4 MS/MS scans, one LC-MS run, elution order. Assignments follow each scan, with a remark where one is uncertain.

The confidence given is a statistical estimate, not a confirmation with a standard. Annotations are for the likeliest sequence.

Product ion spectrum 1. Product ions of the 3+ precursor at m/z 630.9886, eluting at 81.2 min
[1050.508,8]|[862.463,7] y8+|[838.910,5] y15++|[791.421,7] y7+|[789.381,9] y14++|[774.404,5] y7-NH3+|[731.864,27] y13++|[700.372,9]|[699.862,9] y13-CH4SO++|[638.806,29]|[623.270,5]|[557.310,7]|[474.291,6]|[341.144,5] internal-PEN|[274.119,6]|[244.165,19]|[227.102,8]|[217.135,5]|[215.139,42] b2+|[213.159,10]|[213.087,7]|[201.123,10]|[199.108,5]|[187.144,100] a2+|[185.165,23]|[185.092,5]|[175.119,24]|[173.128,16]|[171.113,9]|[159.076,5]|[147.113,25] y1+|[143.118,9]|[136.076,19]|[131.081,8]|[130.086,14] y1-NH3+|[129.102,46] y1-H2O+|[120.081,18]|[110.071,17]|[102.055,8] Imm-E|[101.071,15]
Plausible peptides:
1) TLVDPENM[Oxidation]LATANKTEK: 90%
Modified residues: oxidation on M8
Mass error: +1.9 ppm
Backbone bonds with an ion: 6 of 16
Protein: Serine/threonine-protein phosphatase 4 regulatory subunit 3A (PPP4R3A, Q6IN85)
Taxon: Homo sapiens
Order not fixed by the main ion series: T1-L2, P5-L9, T11-E16

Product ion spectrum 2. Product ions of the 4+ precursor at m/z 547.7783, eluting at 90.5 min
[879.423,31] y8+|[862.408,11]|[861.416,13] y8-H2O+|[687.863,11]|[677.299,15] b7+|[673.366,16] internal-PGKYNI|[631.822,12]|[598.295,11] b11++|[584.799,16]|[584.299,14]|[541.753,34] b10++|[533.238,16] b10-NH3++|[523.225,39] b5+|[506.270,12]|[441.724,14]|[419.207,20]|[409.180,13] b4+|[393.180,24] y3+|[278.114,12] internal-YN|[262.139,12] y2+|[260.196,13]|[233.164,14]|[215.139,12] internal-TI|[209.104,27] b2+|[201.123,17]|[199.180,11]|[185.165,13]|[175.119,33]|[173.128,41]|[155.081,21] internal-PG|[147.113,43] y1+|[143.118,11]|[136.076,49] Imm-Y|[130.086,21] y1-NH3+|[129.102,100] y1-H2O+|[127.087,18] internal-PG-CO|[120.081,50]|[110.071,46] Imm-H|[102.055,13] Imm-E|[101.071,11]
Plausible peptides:
1) HAAENPGKYNILGTNTIMDK with an M+1 precursor: 90%
Modified residues: none
Backbone bonds with an ion: 10 of 19
Protein: Heterogeneous nuclear ribonucleoprotein U (HNRNPU, Q00839)
Taxon: Homo sapiens
Order not fixed by the main ion series: H1-A2, A3-E4, P6-G7, K8-N10, G13-I17

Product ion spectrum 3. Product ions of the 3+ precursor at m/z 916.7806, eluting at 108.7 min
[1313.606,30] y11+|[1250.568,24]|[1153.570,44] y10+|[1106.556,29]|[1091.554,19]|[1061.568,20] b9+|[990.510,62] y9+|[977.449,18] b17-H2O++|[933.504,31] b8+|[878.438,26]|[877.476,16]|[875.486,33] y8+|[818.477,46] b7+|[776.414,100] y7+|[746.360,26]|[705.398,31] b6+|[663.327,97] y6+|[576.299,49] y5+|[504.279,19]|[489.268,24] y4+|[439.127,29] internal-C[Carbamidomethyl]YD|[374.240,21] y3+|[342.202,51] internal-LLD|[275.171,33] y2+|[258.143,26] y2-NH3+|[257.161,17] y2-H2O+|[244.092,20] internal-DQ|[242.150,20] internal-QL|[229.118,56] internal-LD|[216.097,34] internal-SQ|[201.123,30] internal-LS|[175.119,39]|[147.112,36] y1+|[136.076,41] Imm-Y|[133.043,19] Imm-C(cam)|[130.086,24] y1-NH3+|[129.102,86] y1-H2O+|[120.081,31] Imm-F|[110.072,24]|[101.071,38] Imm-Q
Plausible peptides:
1) KFTSQLLDQGTSQC[Carbamidomethyl]YDVLSSDVQK with an M+1 precursor: 90%
Modified residues: carbamidomethylation on C14
Backbone bonds with an ion: 15 of 23
Protein: Dihydroxyacetone phosphate acyltransferase (GNPAT, O15228)
Taxon: Homo sapiens
Order not fixed by the main ion series: K1-L6, G10-Q13

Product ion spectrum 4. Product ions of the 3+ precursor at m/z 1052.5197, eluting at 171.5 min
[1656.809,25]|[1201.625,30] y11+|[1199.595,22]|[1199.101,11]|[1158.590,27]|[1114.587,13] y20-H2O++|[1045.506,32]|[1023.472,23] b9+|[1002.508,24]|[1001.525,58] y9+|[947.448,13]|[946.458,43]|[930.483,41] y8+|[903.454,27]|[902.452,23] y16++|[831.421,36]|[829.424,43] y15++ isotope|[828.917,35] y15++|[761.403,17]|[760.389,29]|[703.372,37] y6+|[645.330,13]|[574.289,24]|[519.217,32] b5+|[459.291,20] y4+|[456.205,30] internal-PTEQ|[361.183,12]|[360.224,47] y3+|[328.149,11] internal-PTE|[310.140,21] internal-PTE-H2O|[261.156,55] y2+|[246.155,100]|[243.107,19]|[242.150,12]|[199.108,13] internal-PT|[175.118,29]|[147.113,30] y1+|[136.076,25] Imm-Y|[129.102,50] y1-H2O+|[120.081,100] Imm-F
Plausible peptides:
1) ADFNAVEYIN[Deamidated]TLFPTEQSLANIDEVVNK: 80%
2) ADFNAVEYINTLFPTEQSLANIDEVVNK with an M+1 precursor: 5%
Protein: Vacuolar protein sorting-associated protein 53 homolog (VPS53, Q5VIR6)
Taxon: Homo sapiens

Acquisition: Source species: Homo sapiens. Sample conditions: strain: primary erythroid progenitor (CFU-E) cells; material: whole cell lysate; clinical group: healthy donor; treatment: unstimulated, growth factor deprived; method: label-free LC-MS/MS, Q Exactive. The digestion used trypsin. Precursors were fragmented using HCD.